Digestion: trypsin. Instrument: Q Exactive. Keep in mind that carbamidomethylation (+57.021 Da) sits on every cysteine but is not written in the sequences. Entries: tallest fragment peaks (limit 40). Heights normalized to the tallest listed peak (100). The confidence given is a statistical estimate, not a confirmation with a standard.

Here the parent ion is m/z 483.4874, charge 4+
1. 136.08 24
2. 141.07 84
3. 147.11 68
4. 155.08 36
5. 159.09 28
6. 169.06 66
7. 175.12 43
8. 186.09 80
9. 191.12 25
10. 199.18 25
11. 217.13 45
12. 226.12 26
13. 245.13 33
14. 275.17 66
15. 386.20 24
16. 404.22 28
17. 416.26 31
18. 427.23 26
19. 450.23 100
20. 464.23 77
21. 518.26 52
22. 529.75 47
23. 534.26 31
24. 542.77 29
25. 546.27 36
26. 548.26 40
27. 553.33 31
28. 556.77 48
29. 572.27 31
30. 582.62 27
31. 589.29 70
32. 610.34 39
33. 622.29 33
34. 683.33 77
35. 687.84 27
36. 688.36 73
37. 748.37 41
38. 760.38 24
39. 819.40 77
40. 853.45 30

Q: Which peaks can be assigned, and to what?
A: 147.11 -> y1 | 275.17 -> y3 | 404.22 -> y4 | 518.26 -> y5 | 589.29 -> y6 | 819.40 -> y8 | 760.38 -> y13++ | 582.62 -> y15+++ | 186.09 -> b2 | 556.77 -> b9++ | 622.29 -> b10++ | 386.20 -> y4-H2O | 572.27 -> y6-NH3 | 169.06 -> b2-NH3 | 548.26 -> b9-NH3++ | 217.13 -> int. PF-CO | 245.13 -> int. PF | 546.27 -> int. PEYR | 683.33 -> int. PEYRH | 136.08 -> imm Y

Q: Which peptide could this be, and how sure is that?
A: ANPEYRHPFMVANEGAK (0.99)

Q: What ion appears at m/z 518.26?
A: The peak at m/z 518.26 is the ion y5, which here means the last 5 residues (NEGAK), charge 1+.

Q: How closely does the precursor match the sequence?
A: By calculation the m/z is 483.4862, which means an error of +2.5 ppm.

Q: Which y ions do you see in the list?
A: y1, y3, y4, y5, y6, y8, y13 and y15.

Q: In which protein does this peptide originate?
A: ATP synthase gamma chain (atpG, A0A104Q6D9, Burkholderia ubonensis), residues 59 to 75.